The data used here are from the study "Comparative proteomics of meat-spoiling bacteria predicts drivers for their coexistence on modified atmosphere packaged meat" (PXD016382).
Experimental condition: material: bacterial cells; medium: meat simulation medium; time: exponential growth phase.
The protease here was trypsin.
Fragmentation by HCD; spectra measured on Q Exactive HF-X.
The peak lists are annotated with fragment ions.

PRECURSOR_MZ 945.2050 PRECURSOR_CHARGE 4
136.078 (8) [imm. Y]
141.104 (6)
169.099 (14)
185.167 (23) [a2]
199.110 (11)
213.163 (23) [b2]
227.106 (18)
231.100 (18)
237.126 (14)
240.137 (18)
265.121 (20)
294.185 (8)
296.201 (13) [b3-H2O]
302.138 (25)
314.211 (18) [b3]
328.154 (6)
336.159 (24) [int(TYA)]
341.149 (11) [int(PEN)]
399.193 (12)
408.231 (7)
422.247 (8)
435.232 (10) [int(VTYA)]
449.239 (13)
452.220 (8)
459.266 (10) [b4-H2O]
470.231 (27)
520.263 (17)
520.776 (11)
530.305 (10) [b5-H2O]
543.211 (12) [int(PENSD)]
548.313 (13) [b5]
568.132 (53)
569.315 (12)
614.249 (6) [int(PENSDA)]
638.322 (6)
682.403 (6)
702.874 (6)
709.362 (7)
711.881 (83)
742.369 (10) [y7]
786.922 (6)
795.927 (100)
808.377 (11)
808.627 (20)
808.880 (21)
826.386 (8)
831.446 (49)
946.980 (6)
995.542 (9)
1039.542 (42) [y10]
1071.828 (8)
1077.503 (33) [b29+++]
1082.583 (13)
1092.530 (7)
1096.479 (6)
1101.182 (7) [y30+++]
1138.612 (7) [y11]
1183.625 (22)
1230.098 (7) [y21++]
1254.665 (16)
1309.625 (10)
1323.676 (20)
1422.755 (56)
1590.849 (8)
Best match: LVTYAPENSDASAFEEYC[Carbamidomethyl]VEHNIVPSIGHSNATR
Match confidence: fairly confident
Modified residues: carbamidomethylation on C18 | Monoisotopic mass: 3776.7377 Da | Precursor error: +14.1 ppm | Order not fixed by the main ion series: L1-V2, P6-A13, F14-I23, P25-I27, G28-H29, S30-R34